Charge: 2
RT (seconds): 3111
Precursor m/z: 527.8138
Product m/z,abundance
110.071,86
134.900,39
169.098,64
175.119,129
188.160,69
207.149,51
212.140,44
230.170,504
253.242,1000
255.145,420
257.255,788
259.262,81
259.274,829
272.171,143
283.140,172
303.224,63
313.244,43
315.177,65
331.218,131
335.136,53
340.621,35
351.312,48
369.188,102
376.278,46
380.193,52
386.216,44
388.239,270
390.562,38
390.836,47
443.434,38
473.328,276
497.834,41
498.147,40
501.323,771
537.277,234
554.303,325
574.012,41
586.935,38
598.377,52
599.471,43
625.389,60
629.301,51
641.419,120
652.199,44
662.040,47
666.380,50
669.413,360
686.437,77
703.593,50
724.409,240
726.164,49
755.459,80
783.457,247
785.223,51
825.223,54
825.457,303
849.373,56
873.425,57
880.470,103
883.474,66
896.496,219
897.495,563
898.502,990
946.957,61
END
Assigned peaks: 175.119: y1; 230.170: tag ion; 255.145: y2-NH3; 272.171: y2; 283.140: internal PAN; 303.224: a1; 331.218: b1; 369.188: y3-NH3; 380.193: internal PANP; 386.216: y3; 388.239: b2; 473.328: a3; 501.323: b3; 537.277: y5-NH3; 554.303: y5; 598.377: b4; 641.419: a5; 669.413: b5; 724.409: y7; 755.459: a6; 783.457: b6
First choice: [TMT6plex]-TGIPANPR (confidence 99%)
Chemical formula: C43[13C]4H80N13[15N]O13; Precursor mass error: -0.3 ppm; Intensity explained: 42%; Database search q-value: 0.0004; Protein: Sperm microtubule inner protein 1 C-terminal domain-containing protein (MGAL_10B024071, A0A8B6G6D6); Residues: 183-190; Species: Mytilus galloprovincialis; Precursor neutral mass: 1053.613 Da

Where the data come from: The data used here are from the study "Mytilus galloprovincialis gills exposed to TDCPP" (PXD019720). The analysed material came from Mytilus galloprovincialis. Sample conditions: run type: fraction series; material: gills; mixed conditions: control, solvent control (acetone) and TDCPP 10 µg/L at 7 and 28 days; extract: high pH reversed-phase peptide fraction; fraction: fraction 5. Protein digestion was performed with trypsin. Run on LTQ Orbitrap Elite.